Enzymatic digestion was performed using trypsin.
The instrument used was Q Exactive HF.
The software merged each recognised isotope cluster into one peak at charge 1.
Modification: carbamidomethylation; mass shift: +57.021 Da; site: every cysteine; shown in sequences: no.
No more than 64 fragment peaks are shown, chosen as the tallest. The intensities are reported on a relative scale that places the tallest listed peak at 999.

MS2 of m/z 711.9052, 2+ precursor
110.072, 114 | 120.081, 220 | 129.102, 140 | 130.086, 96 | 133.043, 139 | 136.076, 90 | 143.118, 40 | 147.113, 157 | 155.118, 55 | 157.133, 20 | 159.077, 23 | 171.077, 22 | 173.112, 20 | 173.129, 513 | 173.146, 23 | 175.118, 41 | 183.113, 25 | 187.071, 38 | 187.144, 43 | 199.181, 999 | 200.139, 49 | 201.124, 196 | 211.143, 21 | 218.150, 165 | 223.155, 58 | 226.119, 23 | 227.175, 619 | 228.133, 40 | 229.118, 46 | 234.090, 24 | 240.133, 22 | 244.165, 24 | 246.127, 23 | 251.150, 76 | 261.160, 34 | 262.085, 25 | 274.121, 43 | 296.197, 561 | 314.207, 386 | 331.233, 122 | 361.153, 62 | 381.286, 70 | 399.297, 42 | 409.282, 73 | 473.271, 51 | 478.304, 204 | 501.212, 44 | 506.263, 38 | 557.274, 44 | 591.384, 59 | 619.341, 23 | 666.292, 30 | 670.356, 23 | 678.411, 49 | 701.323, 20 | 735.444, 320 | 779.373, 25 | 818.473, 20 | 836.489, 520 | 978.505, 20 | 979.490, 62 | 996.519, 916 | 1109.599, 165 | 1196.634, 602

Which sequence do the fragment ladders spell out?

The precursor at m/z 711.9052, charge 2+, has a neutral mass of 1421.796 Da.

We read the y series from the C-terminus, starting from water plus a proton (19.018):
y1 147.113: +128.095 = K
y2 218.150: +71.037 = A
y3 331.233: +113.083 = L/I
y4 478.304: +147.071 = F
y5 591.384: +113.080 = L/I
y6 678.411: +87.027 = S
y7 735.444: +57.033 = G
y8 836.489: +101.045 = T
y9 996.519: +160.030 = C(+57.02)
y10 1109.599: +113.080 = L/I
y11 1196.634: +87.035 = S
What is left from the last y ion to MH+: 226.17 = perhaps L/I + L/I

b ladder (N-terminus first), start = proton (1.007):
b2 227.175: +226.168 = perhaps L/I + L/I
b3 314.207: +87.032 = S

Putting the steps together: [226.168]SLCTGSLFLAK. This is not a full sequence. Read L as L or I.

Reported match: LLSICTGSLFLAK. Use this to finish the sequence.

226.168 = LL (calculated 226.168)
Its calculated mass is 1421.795 Da, and the precursor gives 1421.796.

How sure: very strong, 99%
Fragment annotation:
120.081: immonium F
129.102: y(1)-H2O
130.086: y(1)-NH3
133.043: immonium C(cam)
147.113: y(1)
159.077: internal-TG
199.181: a(2)
200.139: y(2)-H2O
201.124: y(2)-NH3
218.150: y(2)
227.175: b(2)
234.090: internal-CT-CO
246.127: internal-IC-CO
261.160: internal-LF
262.085: internal-CT
274.121: internal-IC
296.197: b(3)-H2O
314.207: b(3)
331.233: y(3)
361.153: internal-SIC
409.282: b(4)-H2O
478.304: y(4)
591.384: y(5)
670.356: b(6)-H2O
678.411: y(6)
735.444: y(7)
818.473: y(8)-H2O
836.489: y(8)
978.505: y(9)-H2O
979.490: y(9)-NH3
996.519: y(9)
1109.599: y(10)
1196.634: y(11)